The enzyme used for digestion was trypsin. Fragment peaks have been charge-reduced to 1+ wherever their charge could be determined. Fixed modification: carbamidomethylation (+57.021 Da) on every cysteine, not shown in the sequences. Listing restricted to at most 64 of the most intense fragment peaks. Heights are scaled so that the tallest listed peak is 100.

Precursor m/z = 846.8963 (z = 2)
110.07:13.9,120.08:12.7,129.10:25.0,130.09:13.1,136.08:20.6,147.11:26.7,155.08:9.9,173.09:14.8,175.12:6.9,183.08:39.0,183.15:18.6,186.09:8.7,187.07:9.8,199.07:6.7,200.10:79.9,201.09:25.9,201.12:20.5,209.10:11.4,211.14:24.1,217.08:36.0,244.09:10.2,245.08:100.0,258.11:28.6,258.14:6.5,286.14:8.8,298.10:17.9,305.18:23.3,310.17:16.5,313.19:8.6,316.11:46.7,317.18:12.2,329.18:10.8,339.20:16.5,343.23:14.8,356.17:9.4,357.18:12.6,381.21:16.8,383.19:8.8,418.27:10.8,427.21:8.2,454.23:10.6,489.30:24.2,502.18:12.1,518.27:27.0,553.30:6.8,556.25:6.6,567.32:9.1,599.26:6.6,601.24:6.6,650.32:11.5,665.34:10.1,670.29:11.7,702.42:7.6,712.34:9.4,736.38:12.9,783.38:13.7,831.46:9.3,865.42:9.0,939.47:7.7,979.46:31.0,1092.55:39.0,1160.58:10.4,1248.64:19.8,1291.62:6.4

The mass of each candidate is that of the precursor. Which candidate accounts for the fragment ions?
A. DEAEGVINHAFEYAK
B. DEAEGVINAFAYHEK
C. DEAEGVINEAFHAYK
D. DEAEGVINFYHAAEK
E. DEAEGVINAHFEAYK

C - DEAEGVINEAFHAYK. Matched b and y ion counts: 10 for A, 9 for B, 14 for C, 9 for D and 11 for E.

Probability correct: 0.99
Explained peaks: 147.11 [y1+ +K], 310.17 [y2+ +Y], 381.21 [y3+ +A], 518.27 [y4+ +H], 665.34 [y5+ +F], 736.38 [y6+ +A], 865.42 [y7+ +E], 979.46 [y8+ +N], 1092.55 [y9+ +I], 1248.64 [y11+ +GV], 245.08 [b2+ +DE], 316.11 [b3+ +A], 502.18 [b5+ +EG], 601.24 [b6+ +V], 129.10 [y1-H2O+], 130.09 [y1-NH3+], 298.10 [b3-H2O+], 217.08 [a2+], 173.09 [int(EA-CO)], 183.08 [int(EA-H2O)], 187.07 [int(EG)], 201.09 [int(EA)], 209.10 [int(HA)], 244.09 [int(NE)], 258.11 [int(AEG)], 286.14 [int(EGV)], 356.17 [int(AFH)], 357.18 [int(INE)], 110.07 [Imm-H], 120.08 [Imm-F], 136.08 [Imm-Y]